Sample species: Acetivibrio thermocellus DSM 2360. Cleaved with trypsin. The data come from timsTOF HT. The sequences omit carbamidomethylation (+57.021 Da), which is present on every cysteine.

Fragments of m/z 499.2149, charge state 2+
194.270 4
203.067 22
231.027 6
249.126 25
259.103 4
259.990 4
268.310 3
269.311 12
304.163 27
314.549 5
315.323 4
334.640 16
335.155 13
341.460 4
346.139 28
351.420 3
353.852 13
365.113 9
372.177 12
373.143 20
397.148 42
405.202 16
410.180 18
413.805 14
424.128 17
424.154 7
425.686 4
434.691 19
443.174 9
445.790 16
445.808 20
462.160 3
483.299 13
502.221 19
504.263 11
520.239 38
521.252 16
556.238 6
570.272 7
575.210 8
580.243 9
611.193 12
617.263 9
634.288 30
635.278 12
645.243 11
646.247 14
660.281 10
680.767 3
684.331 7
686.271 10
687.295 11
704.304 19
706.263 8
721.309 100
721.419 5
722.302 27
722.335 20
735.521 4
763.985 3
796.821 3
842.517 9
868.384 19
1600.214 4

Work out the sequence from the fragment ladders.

Neutral precursor mass: 996.415 Da, from m/z 499.2149 at charge 2+.

Series: y; read from: C-terminus; start: water plus a proton (19.018):
y2 304.163: +285.145 = a gap that fits E + R, or V + W (order open)
y3 405.202: +101.039 = T
y4 520.239: +115.037 = D
y5 634.288: +114.049 = N
y6 721.309: +87.021 = S
y7 868.384: +147.075 = F
The gap from the last y ion to the whole peptide (MH+) is 129.04, which corresponds to E

Putting the steps together: EFSNDT<285.145>. This is not a full sequence.

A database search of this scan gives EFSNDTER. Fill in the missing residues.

285.145 Da is ER, whose residues add up to 285.144.
Calculated mass 996.415 Da; observed 996.415 Da.

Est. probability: 0.99
Annotation:
| m/z | ion |
|---|---|
| 249.126 | a2 |
| 259.103 | b2-H2O |
| 304.163 | y2 |
| 346.139 | b3-H2O |
| 405.202 | y3 |
| 425.686 | y7-H2O²⁺ |
| 434.691 | y7²⁺ |
| 502.221 | y4-H2O |
| 520.239 | y4 |
| 575.210 | b5-H2O |
| 617.263 | y5-NH3 |
| 634.288 | y5 |
| 721.309 | y6 |
| 868.384 | y7 |